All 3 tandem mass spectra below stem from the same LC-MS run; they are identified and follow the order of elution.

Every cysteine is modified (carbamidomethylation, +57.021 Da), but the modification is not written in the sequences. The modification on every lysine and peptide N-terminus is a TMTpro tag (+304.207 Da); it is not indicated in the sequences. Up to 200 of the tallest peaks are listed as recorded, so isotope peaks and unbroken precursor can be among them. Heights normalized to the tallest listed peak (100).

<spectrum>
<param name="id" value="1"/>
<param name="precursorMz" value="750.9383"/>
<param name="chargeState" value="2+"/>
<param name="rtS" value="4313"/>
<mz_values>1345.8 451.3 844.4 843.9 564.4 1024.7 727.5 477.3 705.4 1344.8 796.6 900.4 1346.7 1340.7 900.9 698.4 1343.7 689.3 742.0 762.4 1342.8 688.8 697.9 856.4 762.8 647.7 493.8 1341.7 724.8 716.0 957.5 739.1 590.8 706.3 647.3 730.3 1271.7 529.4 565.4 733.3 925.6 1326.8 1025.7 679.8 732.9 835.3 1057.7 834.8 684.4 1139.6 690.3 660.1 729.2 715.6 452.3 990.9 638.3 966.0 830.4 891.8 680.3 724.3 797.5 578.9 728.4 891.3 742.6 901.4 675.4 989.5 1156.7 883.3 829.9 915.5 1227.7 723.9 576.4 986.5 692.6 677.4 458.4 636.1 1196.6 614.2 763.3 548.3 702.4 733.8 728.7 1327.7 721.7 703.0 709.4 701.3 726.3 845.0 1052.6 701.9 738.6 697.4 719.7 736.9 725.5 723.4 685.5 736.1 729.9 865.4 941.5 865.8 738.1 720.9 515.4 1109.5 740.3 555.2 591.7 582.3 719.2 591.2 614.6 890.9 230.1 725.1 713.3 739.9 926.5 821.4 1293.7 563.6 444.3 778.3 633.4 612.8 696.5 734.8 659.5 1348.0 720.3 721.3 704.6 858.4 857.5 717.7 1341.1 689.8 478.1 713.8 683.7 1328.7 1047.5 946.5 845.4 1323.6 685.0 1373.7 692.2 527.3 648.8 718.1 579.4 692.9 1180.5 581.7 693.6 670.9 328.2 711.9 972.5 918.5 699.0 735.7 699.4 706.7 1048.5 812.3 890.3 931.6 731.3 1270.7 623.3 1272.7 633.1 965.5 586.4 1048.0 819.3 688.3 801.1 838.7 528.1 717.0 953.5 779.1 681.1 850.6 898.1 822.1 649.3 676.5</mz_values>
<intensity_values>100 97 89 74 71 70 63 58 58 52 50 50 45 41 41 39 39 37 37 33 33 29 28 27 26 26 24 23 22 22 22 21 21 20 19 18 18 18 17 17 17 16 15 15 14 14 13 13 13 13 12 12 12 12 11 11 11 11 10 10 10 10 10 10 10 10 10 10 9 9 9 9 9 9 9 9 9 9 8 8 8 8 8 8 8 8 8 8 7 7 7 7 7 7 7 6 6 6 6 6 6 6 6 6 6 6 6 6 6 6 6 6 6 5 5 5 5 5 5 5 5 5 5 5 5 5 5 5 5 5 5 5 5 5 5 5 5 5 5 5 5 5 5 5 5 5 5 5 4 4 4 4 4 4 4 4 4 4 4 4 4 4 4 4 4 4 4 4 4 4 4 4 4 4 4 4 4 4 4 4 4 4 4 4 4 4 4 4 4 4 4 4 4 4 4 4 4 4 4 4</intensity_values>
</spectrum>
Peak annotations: 444.3: y4, 515.4: y5 +A, 586.4: y6 +A, 796.6: y8 +PL, 925.6: y9 +E, 1024.7: y10 +V, 1139.6: y11 +D, 477.3: b2 +GD, 576.4: b3 +V, 705.4: b4 +E, 915.5: b6 +PL, 986.5: b7 +A, 1057.7: b8 +A, 1156.7: b9 +V, 1227.7: b10 +A, 1326.8: b11 +V, 548.3: a3, 677.4: a4, 742.0: precursor-H2O++, 478.1: b2 M+1, 706.3: b4 M+1, 797.5: y8 M+1, 926.5: y9 M+1, 1025.7: y10 M+1, 1327.7: b11 M+1
Peptide call: GDVEPLAAVAVR
Certainty: probable
Modifications: only the fixed ones
Mass error: -0.8 ppm
Source protein: Putative glycosyltransferase (KY5_7986, A0A291QNB5)
Taxon: Streptomyces formicae
Precursor neutral mass: 1499.862 Da

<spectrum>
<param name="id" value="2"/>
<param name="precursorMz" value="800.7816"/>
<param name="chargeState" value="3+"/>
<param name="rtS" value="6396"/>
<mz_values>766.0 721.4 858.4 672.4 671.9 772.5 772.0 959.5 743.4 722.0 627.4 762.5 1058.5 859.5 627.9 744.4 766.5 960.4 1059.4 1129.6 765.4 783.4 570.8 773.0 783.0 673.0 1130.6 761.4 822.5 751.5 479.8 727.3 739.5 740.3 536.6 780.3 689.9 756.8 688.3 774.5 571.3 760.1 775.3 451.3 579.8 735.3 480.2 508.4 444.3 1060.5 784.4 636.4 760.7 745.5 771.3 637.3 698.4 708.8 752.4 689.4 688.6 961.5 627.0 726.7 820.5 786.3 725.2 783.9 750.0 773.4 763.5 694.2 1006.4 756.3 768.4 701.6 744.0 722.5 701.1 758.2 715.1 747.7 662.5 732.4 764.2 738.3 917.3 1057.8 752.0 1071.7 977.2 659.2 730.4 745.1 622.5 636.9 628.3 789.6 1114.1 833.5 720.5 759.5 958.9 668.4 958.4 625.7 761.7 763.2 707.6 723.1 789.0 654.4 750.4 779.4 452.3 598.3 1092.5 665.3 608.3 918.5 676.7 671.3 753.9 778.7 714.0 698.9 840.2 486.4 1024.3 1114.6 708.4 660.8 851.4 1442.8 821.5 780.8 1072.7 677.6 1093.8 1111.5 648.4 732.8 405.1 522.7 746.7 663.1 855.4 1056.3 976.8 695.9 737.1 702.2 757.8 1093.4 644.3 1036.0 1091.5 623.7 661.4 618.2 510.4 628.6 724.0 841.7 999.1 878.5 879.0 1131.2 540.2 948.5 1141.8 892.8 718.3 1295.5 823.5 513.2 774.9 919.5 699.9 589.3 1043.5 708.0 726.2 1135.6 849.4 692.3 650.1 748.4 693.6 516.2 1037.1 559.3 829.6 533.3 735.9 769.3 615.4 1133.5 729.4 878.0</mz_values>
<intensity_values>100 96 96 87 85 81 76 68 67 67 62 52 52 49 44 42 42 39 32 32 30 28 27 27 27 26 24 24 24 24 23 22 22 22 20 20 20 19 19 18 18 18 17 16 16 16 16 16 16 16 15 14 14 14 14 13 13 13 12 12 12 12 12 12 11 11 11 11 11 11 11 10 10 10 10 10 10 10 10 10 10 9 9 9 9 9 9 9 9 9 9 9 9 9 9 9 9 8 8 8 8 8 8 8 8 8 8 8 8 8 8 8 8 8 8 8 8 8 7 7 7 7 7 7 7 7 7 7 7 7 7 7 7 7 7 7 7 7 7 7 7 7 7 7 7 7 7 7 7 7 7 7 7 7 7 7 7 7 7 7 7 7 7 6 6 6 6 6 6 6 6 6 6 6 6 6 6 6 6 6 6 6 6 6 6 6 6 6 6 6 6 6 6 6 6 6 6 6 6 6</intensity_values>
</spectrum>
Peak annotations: 405.1: y3 +DDR, 533.3: y4 +Q, 743.4: y6 +PI, 858.4: y7 +D, 959.5: y8 +T, 1058.5: y9 +V, 1129.6: y10 +A, 1442.8: y13 +LSL, 701.6: b4, 1071.7: b8, 636.4: b10++ +SL, 671.9: b11++ +A, 721.4: b12++ +V, 772.0: b13++ +T, 627.4: b10-H2O++, 859.5: y7 M+1, 960.4: y8 M+1, 1059.4: y9 M+1, 1072.7: b8 M+1, 1130.6: y10 M+1
Peptide call: LLGLEGALSLAVTDPIQDDR
Certainty: probable
Modifications: only the fixed ones
Mass error: -0.1 ppm
Source protein: Glutathione S-transferase domain protein (KY5_7804c, A0A291QMN9)
Taxon: Streptomyces formicae
Precursor neutral mass: 2399.323 Da

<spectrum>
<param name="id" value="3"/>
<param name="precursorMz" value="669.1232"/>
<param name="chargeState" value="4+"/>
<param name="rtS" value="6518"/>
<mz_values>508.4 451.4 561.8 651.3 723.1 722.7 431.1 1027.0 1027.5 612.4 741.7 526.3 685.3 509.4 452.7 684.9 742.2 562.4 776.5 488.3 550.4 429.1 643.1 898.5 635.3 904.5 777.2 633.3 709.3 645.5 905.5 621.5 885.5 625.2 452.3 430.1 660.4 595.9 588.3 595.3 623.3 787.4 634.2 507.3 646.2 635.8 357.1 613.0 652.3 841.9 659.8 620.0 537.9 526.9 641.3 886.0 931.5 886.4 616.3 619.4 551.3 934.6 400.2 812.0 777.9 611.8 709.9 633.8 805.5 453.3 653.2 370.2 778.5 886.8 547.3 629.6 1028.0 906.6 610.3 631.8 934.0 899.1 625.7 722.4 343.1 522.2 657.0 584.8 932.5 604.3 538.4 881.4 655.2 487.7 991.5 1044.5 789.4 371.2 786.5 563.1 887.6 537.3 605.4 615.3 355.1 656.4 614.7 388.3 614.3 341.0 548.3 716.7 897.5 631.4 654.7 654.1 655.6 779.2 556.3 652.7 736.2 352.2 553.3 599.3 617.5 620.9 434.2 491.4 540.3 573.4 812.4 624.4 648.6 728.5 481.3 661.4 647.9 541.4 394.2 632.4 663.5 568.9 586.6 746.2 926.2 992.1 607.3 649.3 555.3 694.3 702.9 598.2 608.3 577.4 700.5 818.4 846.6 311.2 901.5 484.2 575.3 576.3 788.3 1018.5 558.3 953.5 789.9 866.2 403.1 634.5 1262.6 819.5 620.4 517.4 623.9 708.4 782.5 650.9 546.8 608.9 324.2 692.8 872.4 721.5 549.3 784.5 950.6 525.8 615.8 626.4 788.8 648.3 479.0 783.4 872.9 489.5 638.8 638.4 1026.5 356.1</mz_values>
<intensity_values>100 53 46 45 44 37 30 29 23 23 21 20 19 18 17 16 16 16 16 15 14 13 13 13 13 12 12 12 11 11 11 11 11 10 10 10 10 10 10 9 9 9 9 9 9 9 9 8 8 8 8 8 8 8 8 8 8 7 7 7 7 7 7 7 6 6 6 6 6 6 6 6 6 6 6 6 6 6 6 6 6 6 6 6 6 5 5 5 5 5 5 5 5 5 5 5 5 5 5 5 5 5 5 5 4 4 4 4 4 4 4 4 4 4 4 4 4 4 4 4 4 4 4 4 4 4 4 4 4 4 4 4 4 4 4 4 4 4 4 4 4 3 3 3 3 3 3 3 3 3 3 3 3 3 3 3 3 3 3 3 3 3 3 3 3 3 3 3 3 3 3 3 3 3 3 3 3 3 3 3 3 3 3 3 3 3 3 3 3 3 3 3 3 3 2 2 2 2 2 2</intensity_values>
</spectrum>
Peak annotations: 451.4: y1 +K, 508.4: y2 +G, 621.5: y3 +L, 645.5: y10++, 885.5: y14++, 805.5: b5, 904.5: b6 +V, 841.9: b13++, 898.5: b14++ +L, 1027.0: b17++ +ADA, 787.4: b5-H2O, 633.3: a3, 776.5: y12++ or b12-H2O++, 452.3: y1 M+1, 509.4: y2 M+1, 788.3: b5-H2O M+1
Peptide call: EINSGVFAFDGQLLADALGK
Certainty: secure
Modifications: only the fixed ones
Mass error: -1.3 ppm
Source protein: Bifunctional protein GlmU (glmU, A0ABY3WSI0)
Taxon: Streptomyces formicae
Precursor neutral mass: 2672.464 Da

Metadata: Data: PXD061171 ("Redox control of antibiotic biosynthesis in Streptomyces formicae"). Taxon: Streptomyces formicae. Experimental condition: material: whole-cell biomass; medium: SFM agar; time: 5 days growth. Cleaved with trypsin. Instrument: Orbitrap Eclipse, CID. Fragment tolerance: 0.5 m/z.